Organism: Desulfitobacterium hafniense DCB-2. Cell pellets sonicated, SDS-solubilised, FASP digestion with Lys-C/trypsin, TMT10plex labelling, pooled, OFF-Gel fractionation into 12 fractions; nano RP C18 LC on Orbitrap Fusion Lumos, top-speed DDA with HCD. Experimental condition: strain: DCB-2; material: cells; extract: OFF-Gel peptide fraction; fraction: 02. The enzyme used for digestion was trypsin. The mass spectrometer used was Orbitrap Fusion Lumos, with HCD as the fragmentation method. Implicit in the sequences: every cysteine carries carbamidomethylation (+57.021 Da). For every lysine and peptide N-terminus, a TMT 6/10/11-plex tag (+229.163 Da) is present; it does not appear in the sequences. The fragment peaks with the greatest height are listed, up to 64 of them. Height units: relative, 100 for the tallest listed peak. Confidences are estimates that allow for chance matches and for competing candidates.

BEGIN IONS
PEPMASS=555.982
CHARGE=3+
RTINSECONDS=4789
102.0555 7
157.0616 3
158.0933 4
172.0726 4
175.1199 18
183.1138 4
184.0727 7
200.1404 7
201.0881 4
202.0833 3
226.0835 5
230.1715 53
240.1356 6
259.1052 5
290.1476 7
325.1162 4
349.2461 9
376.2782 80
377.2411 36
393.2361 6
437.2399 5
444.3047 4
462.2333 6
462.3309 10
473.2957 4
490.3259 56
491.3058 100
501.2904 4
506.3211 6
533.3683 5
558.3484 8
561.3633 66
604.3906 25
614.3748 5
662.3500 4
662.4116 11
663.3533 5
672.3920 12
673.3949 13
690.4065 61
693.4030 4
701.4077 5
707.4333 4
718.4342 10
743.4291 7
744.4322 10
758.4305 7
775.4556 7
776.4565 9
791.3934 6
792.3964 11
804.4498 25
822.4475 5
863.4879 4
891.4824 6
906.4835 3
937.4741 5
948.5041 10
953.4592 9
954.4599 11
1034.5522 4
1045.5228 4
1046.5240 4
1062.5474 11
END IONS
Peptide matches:
* FIAENSGNIDK (prob. 0.99)
Formula: C68[13C]8H122N16[15N]2O23
Monoisotopic mass: 1664.9139 Da
From protein: Putative cell wall binding repeat 2-containing protein (Dhaf_4482, B8FWI5)
Protein's organism: Desulfitobacterium hafniense
Observed mass: 1664.924 Da
Peak identities: imm(E) at 102.0555, GN internal at 172.0726, NS-18 internal at 184.0727, AE internal at 201.0881, NS internal at 202.0833, intact tag at 230.1715, NSG internal at 259.1052, a1 at 349.2461, y1 at 376.2782, b1 at 377.2411, a2 at 462.3309, y2-18 at 473.2957, b2 at 490.3259, y2 at 491.3058, a3 at 533.3683, b3 at 561.3633, y3 at 604.3906, a4 at 662.4116, b4-18 at 672.3920, b4 at 690.4065, y4-17 at 701.4077, y4 at 718.4342, y5-17 at 758.4305, y5 at 775.4556, a5 at 776.4565, b5 at 804.4498, a6 at 863.4879, b6 at 891.4824, b7 at 948.5041, a8 at 1034.5522, b8-17 at 1045.5228, b8-17 M+1 at 1046.5240, b8 at 1062.5474